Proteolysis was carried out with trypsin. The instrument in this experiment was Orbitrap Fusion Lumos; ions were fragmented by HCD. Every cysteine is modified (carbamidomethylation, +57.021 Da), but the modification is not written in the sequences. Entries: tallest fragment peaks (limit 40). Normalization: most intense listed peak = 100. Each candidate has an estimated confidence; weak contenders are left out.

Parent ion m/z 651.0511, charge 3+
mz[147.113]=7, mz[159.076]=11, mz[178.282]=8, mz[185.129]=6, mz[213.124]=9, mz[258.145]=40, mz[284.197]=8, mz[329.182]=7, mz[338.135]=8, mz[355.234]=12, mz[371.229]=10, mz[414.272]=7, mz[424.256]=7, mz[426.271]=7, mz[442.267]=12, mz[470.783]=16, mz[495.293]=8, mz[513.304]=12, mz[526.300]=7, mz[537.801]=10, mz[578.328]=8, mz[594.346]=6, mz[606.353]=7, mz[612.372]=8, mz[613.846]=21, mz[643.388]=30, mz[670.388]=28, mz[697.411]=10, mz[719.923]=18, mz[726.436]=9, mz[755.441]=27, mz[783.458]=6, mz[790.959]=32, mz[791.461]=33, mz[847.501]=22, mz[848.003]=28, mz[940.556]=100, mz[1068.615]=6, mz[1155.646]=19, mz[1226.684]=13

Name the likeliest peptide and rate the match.
TGVLAAVLASQPSIPRSVGK (confident)

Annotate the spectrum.
147.113 → y1
643.388 → y6
940.556 → y9
470.783 → y9++
1068.615 → y10
1155.646 → y11
578.328 → y11++
1226.684 → y12
613.846 → y12++
670.388 → y13++
719.923 → y14++
755.441 → y15++
790.959 → y16++
847.501 → y17++
159.076 → b2
258.145 → b3
371.229 → b4
442.267 → b5
513.304 → b6
612.372 → b7
526.300 → y10-NH3++
424.256 → b5-H2O
495.293 → b6-H2O
414.272 → a5
185.129 → int LA
284.197 → int VLA
355.234 → int VLAA
791.461 → y16++ 13C
848.003 → y17++ 13C

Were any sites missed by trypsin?
1: after R16.

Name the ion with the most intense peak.
The identity of the m/z 940.556 peak is y9: the last 9 residues (PSIPRSVGK), charge 1+.

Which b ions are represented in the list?
b2, b3, b4, b5, b6 and b7.

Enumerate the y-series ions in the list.
y1, y6, y9, y10, y11, y12, y13, y14, y15, y16 and y17.